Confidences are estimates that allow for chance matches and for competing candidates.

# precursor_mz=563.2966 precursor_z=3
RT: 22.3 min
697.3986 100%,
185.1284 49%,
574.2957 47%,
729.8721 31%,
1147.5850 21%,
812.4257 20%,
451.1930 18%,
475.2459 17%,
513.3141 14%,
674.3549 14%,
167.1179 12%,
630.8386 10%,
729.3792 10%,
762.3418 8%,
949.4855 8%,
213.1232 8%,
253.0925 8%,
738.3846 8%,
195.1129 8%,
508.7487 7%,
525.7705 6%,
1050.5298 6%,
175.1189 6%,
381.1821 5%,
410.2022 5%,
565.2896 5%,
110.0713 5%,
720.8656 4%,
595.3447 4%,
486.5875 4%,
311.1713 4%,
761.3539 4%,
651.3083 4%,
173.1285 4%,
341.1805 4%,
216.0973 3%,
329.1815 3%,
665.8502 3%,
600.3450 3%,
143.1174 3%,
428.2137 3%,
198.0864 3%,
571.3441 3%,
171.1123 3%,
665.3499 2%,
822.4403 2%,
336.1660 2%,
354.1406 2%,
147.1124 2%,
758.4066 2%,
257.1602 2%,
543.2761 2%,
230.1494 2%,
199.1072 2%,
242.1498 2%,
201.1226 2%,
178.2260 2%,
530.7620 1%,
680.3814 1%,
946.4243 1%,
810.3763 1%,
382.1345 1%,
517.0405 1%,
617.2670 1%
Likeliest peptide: (ac)-GLQSLPTHDPSPLQR
P(correct): 0.80
Next best: nothing close
Matched peaks: y_1 at 175.1189; y_4 at 513.3141; y_4^2 at 257.1602; y_5 at 600.3450; y_6 at 697.3986; y_7 at 812.4257; y_8 at 949.4855; y_8^2 at 475.2459; y_9 at 1050.5298; y_9^2 at 525.7705; y_10 at 1147.5850; y_10^2 at 574.2957; y_11^2 at 630.8386; y_12^2 at 674.3549; y_13^2 at 738.3846; b_2 at 213.1232; b_3 at 341.1805; b_4 at 428.2137; y_10-H2O^2 at 565.2896; y_12-H2O^2 at 665.3499; y_13-H2O^2 at 729.3792; y_13-NH3^2 at 729.8721; b_2-H2O at 195.1129; b_4-H2O at 410.2022; a_2 at 185.1284; int PT-CO at 171.1123; int SL-CO at 173.1285; int QS-H2O at 198.0864; int PT at 199.1072; int SL at 201.1226; int QS at 216.0973; int LQ at 242.1498; int HD at 253.0925; int LQS-H2O at 311.1713; int LQS at 329.1815; int PTH at 336.1660; int THD at 354.1406; int PTHD at 451.1930; imm. H at 110.0713; y_12-H2O^2+i at 665.8502

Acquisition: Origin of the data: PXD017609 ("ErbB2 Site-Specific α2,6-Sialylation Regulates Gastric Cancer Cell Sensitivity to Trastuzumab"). Sample origin: Homo sapiens. Conditions of this sample: material: ErbB2 immunoprecipitate, gel band. Digestion protease: trypsin. Precursors were fragmented using HCD; instrument: Orbitrap Fusion.